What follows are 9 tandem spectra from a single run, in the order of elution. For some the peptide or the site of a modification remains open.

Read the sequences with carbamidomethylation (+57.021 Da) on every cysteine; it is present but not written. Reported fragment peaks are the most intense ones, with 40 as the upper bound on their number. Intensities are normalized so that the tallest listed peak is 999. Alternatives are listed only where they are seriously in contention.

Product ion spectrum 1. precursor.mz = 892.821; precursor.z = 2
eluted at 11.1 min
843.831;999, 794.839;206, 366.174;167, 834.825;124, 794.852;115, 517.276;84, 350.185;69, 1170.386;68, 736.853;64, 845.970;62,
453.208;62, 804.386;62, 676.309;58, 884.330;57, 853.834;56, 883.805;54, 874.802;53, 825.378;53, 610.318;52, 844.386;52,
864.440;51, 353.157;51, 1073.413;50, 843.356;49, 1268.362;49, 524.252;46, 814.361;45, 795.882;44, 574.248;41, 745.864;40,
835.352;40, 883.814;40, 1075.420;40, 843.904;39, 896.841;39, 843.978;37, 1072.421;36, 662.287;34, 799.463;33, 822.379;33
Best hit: HEVSAS(ph)TQS(ph)T(ph)PASSR (0.35); or HEVSAST(ph)QS(ph)T(ph)PASSR (0.10); or something else (0.55)
Fragment annotation, assuming the first:
  843.83 p-H3PO4++
  366.17 b3
  517.28 y5
  1170.39 b10-H3PO4
  453.21 b4
  1268.36 b10
  524.25 b5
  883.81 p-H2O++
  822.38 b8-H3PO4

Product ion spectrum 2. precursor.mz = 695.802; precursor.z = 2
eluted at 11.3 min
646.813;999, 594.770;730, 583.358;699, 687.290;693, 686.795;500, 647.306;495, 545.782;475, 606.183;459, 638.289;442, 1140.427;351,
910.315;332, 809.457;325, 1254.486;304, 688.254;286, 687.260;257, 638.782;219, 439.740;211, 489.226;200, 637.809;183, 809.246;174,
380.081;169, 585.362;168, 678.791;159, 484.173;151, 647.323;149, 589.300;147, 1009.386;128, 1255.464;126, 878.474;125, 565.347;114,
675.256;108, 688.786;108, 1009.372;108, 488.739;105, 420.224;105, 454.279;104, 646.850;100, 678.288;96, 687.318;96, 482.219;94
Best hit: DSPDS(ph)PEPPNKK (0.55); or something else (0.45)
Fragment annotation:
  646.81 p-H3PO4++
  594.77 y10++
  583.36 y5
  687.29 p-NH3++
  686.80 p-H2O++
  545.78 y10-H3PO4++
  606.18 internal PDS(ph)PE
  638.29 y11++
  809.46 y7
  439.74 y8-H3PO4++
  484.17 b5-H3PO4
  589.30 y11-H3PO4++
  878.47 y8-H3PO4

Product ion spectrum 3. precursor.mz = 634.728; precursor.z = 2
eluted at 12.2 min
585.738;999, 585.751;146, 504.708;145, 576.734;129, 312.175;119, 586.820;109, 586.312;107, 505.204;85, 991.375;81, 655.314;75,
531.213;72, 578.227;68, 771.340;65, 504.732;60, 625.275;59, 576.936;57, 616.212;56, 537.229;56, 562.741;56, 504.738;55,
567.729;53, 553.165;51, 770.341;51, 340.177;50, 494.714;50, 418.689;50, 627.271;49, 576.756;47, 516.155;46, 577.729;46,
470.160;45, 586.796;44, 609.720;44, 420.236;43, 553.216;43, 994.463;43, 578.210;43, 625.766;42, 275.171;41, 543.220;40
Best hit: DS(ph)DTDDIDHR (0.40); or DSDT(ph)DDIDHR (0.05); or something else (0.55)
Fragment annotation, assuming the first:
  585.74 p-H3PO4++
  312.18 y2
  655.31 y5
  770.34 y6
  516.16 b5-H3PO4

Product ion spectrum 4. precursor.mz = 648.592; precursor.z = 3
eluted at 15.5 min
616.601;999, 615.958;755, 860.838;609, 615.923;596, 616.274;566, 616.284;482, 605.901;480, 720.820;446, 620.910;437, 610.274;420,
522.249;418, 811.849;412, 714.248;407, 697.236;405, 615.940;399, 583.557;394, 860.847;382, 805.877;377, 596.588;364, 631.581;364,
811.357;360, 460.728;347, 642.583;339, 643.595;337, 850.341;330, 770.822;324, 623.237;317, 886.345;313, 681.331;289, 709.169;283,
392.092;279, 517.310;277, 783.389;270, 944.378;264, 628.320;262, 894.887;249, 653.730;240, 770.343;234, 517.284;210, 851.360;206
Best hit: SHS(ph)DSDLSDHHEPICK (0.15); or S(ph)HSDSDLSDHHEPICK (0.15); or SHSDS(ph)DLSDHHEPICK (0.15); or SHSDSDLS(ph)DHHEPICK (0.10); or something else (0.45)
Fragment annotation, assuming the first:
  616.27 p-H3PO4+++ 13C
  714.25 b12++
  615.94 p-H3PO4+++
  811.36 y14-H3PO4++
  460.73 y7++
  642.58 p-H2O+++
  850.34 b15-H3PO4++
  709.17 b6
  392.09 b3
  783.39 y6
  628.32 y5-H2O
  517.28 y4

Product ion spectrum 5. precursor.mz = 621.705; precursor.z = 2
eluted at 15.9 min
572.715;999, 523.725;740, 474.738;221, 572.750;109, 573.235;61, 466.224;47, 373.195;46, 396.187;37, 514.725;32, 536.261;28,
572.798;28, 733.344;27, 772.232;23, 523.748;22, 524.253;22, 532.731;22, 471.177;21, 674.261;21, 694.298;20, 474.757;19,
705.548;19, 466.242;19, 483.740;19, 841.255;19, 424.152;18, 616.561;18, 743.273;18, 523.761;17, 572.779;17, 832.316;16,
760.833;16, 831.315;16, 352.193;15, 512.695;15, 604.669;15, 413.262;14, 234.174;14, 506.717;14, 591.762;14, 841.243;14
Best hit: RFS(ph)YS(ph)QS(ph)K (0.80); or RFS(ph)Y(ph)SQS(ph)K (0.05); or something else (0.15)
Fragment annotation, assuming the first:
  572.72 p-H3PO4++
  373.20 b3-H3PO4
  536.26 b4-H3PO4
  772.23 y5
  471.18 b3
  674.26 y5-H3PO4
  841.26 y6-H3PO4
  424.15 y3-H2O
  832.32 b6-H3PO4 13C
  831.32 b6-H3PO4

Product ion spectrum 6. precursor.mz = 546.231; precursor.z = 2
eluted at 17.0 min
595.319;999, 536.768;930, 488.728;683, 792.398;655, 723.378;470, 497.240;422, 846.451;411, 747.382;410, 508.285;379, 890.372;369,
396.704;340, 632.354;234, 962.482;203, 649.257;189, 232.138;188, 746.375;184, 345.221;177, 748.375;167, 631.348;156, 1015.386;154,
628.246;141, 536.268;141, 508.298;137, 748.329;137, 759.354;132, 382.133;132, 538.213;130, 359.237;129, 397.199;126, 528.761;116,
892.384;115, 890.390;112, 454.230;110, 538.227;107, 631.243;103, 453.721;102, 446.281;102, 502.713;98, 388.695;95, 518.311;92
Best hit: SNS(ph)QSYIGR (0.99)
Mods: phosphorylation on S3 | Elemental formula: C41H67N14O19P | Monoisotopic mass: 1090.4445 Da
Fragment annotation:
  595.32 y5
  792.40 y7-H3PO4
  723.38 y6
  497.24 p-H3PO4++
  508.29 y4
  890.37 y7
  396.70 y7-H3PO4++
  649.26 b6-H3PO4
  232.14 y2
  345.22 y3
  453.72 y8-H3PO4++
  502.71 y8++

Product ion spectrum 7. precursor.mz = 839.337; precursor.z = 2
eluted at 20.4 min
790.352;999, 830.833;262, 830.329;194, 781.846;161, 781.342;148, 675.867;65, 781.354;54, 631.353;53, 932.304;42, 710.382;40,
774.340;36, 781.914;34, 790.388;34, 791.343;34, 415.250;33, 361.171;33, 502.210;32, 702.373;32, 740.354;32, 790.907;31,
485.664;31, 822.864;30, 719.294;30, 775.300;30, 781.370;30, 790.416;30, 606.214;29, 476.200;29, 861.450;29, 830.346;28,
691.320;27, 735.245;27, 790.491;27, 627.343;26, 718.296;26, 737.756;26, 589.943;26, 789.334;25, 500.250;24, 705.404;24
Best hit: ES(ph)DYEIDDRDVNK (0.50); or something else (0.50)
Fragment annotation:
  790.35 p-H3PO4++
  830.83 p-NH3++
  830.33 p-H2O++
  631.35 y5
  932.30 b7
  719.29 b6-H3PO4
  606.21 b5-H3PO4
  691.32 y11++
  500.25 internal IDDR

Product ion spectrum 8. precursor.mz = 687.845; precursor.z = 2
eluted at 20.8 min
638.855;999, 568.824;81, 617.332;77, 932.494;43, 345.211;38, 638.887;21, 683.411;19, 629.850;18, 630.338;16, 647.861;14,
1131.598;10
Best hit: AS(ph)PEARPQIPTK (0.80); or something else (0.20)
Fragment annotation:
  638.86 p-H3PO4++
  568.82 y10++
  932.49 b9-H3PO4
  345.21 y3
  683.41 y6

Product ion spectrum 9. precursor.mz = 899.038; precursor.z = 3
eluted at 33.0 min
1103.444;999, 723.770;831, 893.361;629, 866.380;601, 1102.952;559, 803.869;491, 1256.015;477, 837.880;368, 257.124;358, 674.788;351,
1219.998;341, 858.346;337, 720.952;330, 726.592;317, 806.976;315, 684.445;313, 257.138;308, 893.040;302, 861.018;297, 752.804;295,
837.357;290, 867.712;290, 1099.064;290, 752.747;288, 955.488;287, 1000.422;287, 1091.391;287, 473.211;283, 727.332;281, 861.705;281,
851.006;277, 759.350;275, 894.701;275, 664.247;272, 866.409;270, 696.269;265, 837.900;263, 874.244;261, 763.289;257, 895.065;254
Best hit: NAASFPLRS(ph)PQPVCS(ph)PAGSEGT(ph)PK (0.30); or NAASFPLRS(ph)PQPVCS(ph)PAGS(ph)EGTPK (0.25); or something else (0.45)
Fragment annotation, assuming the first:
  1103.44 y19++ 13C
  723.77 y13++
  893.36 p-NH3+++
  866.38 p-H3PO4+++
  1102.95 y19++
  837.88 b15-H3PO4++
  257.12 b3
  674.79 y13-H3PO4++
  1220.00 y21++
  257.14 y5-H3PO4++
  893.04 p-H2O+++
  473.21 b5-H2O
  759.35 internal PLRS(ph)PQ

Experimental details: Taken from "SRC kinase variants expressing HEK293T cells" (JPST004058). Sample: Homo sapiens. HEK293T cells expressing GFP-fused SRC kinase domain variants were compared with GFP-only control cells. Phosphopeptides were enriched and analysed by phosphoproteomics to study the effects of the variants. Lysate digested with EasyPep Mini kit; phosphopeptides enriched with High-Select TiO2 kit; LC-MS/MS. Sample conditions: strain: HEK293T; material: cell lysate; extract: TiO2 phosphopeptide enrichment. enzyme=trypsin.